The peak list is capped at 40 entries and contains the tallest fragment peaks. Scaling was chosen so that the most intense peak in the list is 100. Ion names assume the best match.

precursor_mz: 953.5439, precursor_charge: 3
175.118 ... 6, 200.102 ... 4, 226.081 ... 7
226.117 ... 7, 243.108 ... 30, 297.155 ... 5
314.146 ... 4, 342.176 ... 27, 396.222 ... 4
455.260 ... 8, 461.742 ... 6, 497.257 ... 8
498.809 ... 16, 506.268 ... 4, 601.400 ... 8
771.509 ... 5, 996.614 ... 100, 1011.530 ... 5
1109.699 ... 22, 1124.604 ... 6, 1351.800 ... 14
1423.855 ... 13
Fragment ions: 175.118 y1 +R, 601.400 y5, 771.509 y7 +AV, 996.614 y9 +PQ, 498.809 y9²⁺, 1109.699 y10 +L, 1351.800 y12 +NQ, 243.108 b2 +NQ, 342.176 b3 +V, 455.260 b4 +L, 1124.604 b11, 226.081 b2-NH3, 200.102 int(QA), 226.117 int(PQ), 297.155 int(PQA), 314.146 int(QAN), 396.222 int(PQAV)
Assignment: NQVLQQAGTAILAQANQLPQAVLSLLR - fairly confident, 90%
Elemental formula: C125H216N38O38
Calculated mass: 2857.6138 Da
Precursor error: -1.4 ppm
Explained intensity: 88%
Cleavages seen: 10 of 26
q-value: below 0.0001
Species: Pseudomonas aeruginosa

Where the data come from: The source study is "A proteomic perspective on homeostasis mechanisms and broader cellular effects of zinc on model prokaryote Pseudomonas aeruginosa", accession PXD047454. Species: Pseudomonas aeruginosa PAO1. The sample: material: cells; medium: M9 minimal medium; time: 16 h (mid-log phase). Digestion enzyme: trypsin. What were the spectra measured on? Q Exactive.